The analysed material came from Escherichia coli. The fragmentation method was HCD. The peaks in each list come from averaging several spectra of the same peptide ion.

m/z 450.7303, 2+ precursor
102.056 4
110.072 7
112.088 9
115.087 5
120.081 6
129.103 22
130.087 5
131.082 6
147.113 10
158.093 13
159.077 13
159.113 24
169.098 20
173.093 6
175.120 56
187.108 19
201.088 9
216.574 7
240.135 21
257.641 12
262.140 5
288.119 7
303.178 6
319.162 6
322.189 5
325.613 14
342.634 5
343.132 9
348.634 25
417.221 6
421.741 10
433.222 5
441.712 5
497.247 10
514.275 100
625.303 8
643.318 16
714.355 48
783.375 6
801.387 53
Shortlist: {"VSAEPNGAR": "99%"}
Monoisotopic mass: 899.4461 Da | Source protein: Probable L,D-transpeptidase YcfS (ycfS, P75954) | Location: 247-255 | Organism: Escherichia coli | Order not shown by the fragments: G7-A8
Labelled peaks: y1 (175.120), y3 (303.178), y4 (417.221), y5 (514.275), y5^2+ (257.641), y6 (643.318), y7 (714.355), y8 (801.387), b2 (187.108), y1-NH3 (158.093), y5-NH3 (497.247), y6-H2O (625.303), y8-H2O (783.375), b2-H2O (169.098), b3-H2O (240.135), a2 (159.113), int SA-CO (131.082), int SA (159.077), int AE-CO (173.093), int AE (201.088), int SAE (288.119), immonium E (102.056), immonium R-NH3 (112.088)